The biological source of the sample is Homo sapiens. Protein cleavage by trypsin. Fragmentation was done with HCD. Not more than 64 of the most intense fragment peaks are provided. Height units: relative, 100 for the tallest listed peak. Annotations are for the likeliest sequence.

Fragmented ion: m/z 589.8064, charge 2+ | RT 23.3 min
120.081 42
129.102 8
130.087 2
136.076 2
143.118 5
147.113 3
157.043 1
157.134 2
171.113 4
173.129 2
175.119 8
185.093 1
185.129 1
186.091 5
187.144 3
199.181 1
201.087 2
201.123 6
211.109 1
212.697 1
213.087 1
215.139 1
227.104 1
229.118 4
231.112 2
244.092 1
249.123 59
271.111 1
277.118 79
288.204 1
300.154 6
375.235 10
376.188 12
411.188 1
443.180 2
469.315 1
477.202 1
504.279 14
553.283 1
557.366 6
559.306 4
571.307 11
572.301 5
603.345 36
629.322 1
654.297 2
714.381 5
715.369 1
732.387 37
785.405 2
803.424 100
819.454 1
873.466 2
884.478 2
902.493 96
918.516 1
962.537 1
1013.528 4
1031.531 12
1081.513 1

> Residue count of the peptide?
10 residues.

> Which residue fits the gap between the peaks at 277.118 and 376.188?
The gap amounts to 99.070; the matching residue is valine (V) at residue mass 99.068.

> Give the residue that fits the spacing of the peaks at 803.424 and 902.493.
The distance between the peaks is 99.069, which fits the residue mass of valine (V), 99.068.

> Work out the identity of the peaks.
120.081 Imm-F | 143.118 int. VA-CO | 171.113 int. VA | 173.129 int. SL-CO | 175.119 y1 | 201.087 int. AQ(deam) | 201.123 int. SL | 211.109 int. EV-H2O | 229.118 int. EV | 249.123 a2 | 277.118 b2 | 288.204 y2 | 300.154 int. EVA | 375.235 y3 | 376.188 b3 | 504.279 y4 | 603.345 y5 | 714.381 y6-H2O | 732.387 y6 | 803.424 y7 | 884.478 y8-H2O | 902.493 y8 | 1013.528 y9-H2O | 1031.531 y9

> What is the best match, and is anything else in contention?
* FEVAQ(deam)VESLR, very high

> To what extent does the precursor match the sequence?
The error is +0.3 ppm relative to the theoretical m/z of 589.8062.

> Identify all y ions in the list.
y1, y2, y3, y4, y5, y6, y7, y8 and y9.